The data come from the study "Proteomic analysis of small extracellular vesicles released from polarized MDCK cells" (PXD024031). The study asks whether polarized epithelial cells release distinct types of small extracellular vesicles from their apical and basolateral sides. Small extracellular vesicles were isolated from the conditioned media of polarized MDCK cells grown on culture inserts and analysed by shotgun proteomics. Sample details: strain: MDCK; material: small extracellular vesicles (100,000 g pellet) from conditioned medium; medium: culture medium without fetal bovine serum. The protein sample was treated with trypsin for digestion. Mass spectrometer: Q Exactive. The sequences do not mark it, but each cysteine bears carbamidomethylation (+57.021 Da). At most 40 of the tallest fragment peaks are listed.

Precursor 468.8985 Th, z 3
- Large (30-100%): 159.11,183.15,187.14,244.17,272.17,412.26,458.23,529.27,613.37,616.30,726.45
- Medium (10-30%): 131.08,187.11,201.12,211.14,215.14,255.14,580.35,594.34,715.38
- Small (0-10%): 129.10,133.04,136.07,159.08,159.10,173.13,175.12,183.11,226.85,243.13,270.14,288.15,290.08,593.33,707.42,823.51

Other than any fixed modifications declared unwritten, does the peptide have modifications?
No reportable modification.

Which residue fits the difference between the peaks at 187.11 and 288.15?
A difference of 101.04 is observed; it matches threonine (T), residue mass 101.05.

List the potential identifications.
1. SVTLECVSAGEPR - almost certain

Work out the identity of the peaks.
* 131.08 = int SA-CO
* 133.04 = immonium C(cam)
* 159.08 = int SA
* 159.11 = a2
* 173.13 = int VT-CO
* 175.12 = y1
* 183.11 = int VT-H2O
* 187.11 = b2
* 187.14 = int TL-CO
* 201.12 = int VT
* 215.14 = int TL
* 243.13 = int LE
* 255.14 = y2-NH3
* 270.14 = b3-H2O
* 272.17 = y2
* 288.15 = b3
* 290.08 = int EC
* 458.23 = y4
* 529.27 = y5
* 616.30 = y6
* 715.38 = y7
Probable co-eluting peptide: LPIGQALPK [z=2] - b2 211.14, y2 244.17, b6 580.35, y6 613.37, y7 726.45, y8 823.51